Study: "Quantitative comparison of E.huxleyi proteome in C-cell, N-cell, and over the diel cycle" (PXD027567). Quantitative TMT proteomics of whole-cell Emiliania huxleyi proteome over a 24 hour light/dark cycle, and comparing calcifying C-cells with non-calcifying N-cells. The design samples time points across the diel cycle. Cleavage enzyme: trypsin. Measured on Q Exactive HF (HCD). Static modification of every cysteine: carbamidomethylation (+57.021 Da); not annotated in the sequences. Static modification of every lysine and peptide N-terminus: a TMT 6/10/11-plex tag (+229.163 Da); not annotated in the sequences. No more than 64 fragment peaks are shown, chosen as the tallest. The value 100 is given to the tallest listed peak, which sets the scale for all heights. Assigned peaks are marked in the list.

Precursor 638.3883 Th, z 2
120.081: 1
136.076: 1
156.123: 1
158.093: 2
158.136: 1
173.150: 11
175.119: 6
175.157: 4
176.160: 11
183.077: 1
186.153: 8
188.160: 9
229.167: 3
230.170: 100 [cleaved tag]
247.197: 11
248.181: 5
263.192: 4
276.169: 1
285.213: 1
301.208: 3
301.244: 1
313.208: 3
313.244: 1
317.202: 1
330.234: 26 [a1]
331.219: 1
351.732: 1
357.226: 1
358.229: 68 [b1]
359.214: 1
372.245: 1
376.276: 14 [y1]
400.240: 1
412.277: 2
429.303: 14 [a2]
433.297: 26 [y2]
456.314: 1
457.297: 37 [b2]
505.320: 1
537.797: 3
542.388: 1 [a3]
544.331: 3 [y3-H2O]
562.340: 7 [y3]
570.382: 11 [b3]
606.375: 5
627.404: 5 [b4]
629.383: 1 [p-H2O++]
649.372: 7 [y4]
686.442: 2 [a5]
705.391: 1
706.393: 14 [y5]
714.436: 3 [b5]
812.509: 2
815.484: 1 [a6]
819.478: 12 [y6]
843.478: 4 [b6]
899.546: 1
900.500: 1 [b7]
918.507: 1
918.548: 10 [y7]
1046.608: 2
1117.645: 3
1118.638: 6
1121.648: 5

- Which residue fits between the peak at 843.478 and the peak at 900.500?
  Difference 57.022, in line with glycine (G) (residue mass 57.021).

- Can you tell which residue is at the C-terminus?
  Lysine, written K.

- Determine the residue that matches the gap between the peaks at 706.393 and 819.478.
  Observed 113.085, residue mass 113.084, matched to leucine or isoleucine (L/I).

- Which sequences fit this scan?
  - QVLGSEGK (prob. 0.99)

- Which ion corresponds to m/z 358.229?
  The peak at m/z 358.229 is the ion b1, which here means the first residue (Q), charge 1+.

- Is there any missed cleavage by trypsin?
  None were missed.

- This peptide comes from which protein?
  Homoserine dehydrogenase (EMIHUDRAFT_427030, R1EUE7), residues 161 to 168; it is shared, with other genes numbering 2.

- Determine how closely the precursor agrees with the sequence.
  The calculated m/z comes out at 638.3873, for an error of +1.6 ppm.